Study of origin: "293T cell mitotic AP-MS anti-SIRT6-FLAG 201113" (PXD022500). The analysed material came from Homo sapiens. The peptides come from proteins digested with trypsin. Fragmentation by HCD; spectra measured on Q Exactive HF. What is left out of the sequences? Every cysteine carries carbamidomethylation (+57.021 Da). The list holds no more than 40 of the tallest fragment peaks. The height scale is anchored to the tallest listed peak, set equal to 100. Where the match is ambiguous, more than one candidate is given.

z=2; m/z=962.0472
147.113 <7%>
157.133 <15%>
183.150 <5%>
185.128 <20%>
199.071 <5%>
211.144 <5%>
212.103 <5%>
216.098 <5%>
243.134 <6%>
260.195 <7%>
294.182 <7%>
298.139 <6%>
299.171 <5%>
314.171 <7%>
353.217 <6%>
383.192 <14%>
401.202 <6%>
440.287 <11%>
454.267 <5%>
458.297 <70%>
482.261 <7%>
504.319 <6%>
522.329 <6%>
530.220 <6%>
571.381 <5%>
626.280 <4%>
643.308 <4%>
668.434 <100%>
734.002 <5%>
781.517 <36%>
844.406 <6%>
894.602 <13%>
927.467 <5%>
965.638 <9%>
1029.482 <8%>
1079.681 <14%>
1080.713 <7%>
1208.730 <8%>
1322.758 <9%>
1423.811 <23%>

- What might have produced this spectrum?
  ALESVTNENAIIPLPTIK
ID confidence: 0.99

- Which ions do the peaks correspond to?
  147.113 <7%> [y1]
157.133 <15%> [a2]
183.150 <5%> [int IP-28]
185.128 <20%> [b2]
199.071 <5%> [unassigned]
211.144 <5%> [int IP]
212.103 <5%> [unassigned]
216.098 <5%> [int TN]
243.134 <6%> [int LE]
260.195 <7%> [y2]
294.182 <7%> [unassigned]
298.139 <6%> [unassigned]
299.171 <5%> [int NAI]
314.171 <7%> [b3]
353.217 <6%> [unassigned]
383.192 <14%> [b4-18]
401.202 <6%> [b4]
440.287 <11%> [y4-18]
454.267 <5%> [unassigned]
458.297 <70%> [y4]
482.261 <7%> [b5-18]
504.319 <6%> [unassigned]
522.329 <6%> [int PLPTI]
530.220 <6%> [unassigned]
571.381 <5%> [y5]
626.280 <4%> [unassigned]
643.308 <4%> [unassigned]
668.434 <100%> [y6]
734.002 <5%> [unassigned]
781.517 <36%> [y7]
844.406 <6%> [b8]
894.602 <13%> [y8]
927.467 <5%> [unassigned]
965.638 <9%> [y9]
1029.482 <8%> [b10]
1079.681 <14%> [y10]
1080.713 <7%> [unassigned]
1208.730 <8%> [y11]
1322.758 <9%> [y12]
1423.811 <23%> [y13]